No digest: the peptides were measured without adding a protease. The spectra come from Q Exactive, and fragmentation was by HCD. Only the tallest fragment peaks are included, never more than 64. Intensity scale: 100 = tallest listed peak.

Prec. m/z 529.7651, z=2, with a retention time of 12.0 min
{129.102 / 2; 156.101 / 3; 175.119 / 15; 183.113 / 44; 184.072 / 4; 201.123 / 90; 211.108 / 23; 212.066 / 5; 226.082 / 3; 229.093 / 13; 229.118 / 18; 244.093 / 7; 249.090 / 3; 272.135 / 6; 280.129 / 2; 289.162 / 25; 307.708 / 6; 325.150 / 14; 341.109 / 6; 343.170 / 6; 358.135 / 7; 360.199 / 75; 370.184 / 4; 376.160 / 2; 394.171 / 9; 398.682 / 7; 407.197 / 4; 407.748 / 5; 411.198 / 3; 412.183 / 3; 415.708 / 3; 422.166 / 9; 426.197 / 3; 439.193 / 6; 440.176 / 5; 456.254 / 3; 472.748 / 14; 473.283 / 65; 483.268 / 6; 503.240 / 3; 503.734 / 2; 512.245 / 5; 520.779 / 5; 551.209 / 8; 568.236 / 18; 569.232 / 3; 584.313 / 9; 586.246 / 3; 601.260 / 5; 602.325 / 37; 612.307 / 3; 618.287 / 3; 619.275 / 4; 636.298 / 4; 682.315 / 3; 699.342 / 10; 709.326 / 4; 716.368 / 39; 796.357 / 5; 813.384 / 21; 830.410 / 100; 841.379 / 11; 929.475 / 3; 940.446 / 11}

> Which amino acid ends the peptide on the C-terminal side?
Arginine, i.e. R.

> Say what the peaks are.
830.410: y(7), 201.123: a(2), 360.199: y(3), 473.283: y(4), 716.368: y(6), 602.325: y(5), 289.162: y(2), 211.108: b(2)-18, 813.384: y(7)-17, 229.118: b(2), 568.236: b(5)-18, 175.119: y(1), 325.150: b(3)-18, 229.093: int(NN), 584.313: y(5)-18, 244.093: int(NE), 358.135: int(NNE), 439.193: b(4)-18, 343.170: y(3)-17, 272.135: y(2)-17, 440.176: b(4)-17, 407.197: y(7)-17^2+, 226.082: int(NE-18), 929.475: y(8), 586.246: b(5), 456.254: y(4)-17, 415.708: y(7)^2+

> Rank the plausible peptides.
{"EVNNELANR": "secure, 99%"}

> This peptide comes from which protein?
CYFIP-related Rac1 interactor B (CYRIB, Q9NUQ9), residues 178 to 186.

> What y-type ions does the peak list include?
y1, y2, y3, y4, y5, y6, y7 and y8.

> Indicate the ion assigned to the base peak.
m/z: 830.410 | Ion: y(7) | Description: the last 7 residues (NNELANR), charge 1+

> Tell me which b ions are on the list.
b2 and b5.